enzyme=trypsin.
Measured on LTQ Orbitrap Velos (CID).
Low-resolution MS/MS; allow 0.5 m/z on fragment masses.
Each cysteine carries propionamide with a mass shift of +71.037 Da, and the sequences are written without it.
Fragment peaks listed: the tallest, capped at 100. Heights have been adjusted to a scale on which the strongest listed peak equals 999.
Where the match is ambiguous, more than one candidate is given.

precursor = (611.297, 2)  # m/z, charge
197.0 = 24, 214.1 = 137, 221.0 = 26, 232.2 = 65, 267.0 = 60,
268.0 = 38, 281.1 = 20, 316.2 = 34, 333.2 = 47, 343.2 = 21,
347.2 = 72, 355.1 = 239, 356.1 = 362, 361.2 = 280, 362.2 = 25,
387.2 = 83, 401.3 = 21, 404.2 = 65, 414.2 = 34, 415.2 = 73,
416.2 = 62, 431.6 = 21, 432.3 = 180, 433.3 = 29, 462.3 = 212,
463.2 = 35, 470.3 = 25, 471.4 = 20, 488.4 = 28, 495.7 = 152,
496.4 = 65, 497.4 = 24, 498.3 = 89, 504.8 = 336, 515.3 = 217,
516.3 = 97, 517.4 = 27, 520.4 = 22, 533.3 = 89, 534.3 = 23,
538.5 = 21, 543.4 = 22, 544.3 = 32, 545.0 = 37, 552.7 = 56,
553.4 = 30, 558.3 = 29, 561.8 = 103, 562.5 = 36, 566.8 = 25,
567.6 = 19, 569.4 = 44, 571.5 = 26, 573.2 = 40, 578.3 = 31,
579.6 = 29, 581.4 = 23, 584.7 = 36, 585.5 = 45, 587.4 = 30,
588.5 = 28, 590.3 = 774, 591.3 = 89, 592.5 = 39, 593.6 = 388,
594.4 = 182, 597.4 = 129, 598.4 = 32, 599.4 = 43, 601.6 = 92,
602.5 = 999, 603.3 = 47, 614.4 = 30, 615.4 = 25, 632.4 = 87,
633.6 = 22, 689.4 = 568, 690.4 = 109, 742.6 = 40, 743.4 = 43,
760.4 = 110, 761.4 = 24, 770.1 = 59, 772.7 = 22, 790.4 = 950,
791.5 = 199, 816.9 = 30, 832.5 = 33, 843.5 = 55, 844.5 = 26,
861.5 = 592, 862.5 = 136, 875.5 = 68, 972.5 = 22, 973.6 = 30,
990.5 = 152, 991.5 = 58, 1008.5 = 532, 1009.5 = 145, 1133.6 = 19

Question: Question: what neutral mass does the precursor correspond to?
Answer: Evaluating 2 × (m/z − 1.00728) gives 1220.579 Da.

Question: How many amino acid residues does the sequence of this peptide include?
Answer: 11 residues.

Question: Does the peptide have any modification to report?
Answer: No, nothing to report.

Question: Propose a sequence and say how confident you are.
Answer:
1. VNFATVQDDGR (prob. 99%)

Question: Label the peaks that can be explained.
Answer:
  197.0 b2-17
  214.1 b2
  232.2 y2
  333.2 a3
  343.2 b3-18
  347.2 y3
  361.2 b3
  362.2 b3 isotope
  404.2 a4
  414.2 b4-18
  415.2 b4-17
  432.3 b4
  433.3 b4 isotope
  462.3 y4
  463.2 y4 isotope
  504.8 y9^2
  515.3 b5-18
  533.3 b5
  534.3 b5 isotope
  561.8 y10^2
  573.2 y5-17
  590.3 y5
  591.3 y5 isotope
  602.5 prec-18^2
  614.4 b6-18
  632.4 b6
  689.4 y6
  690.4 y6 isotope
  743.4 b7-17
  760.4 b7
  761.4 b7 isotope
  790.4 y7
  791.5 y7 isotope
  843.5 y8-18
  861.5 y8
  862.5 y8 isotope
  875.5 b8
  972.5 b9-18
  990.5 b9
  1008.5 y9
  1009.5 y9 isotope

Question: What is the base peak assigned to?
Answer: The ion at m/z 602.5 is prec-18^2, corresponding to the whole peptide after loss of water.

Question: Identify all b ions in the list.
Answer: b2, b3, b4, b5, b6, b7, b8 and b9.

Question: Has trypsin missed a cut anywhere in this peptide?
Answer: Missed sites: 0.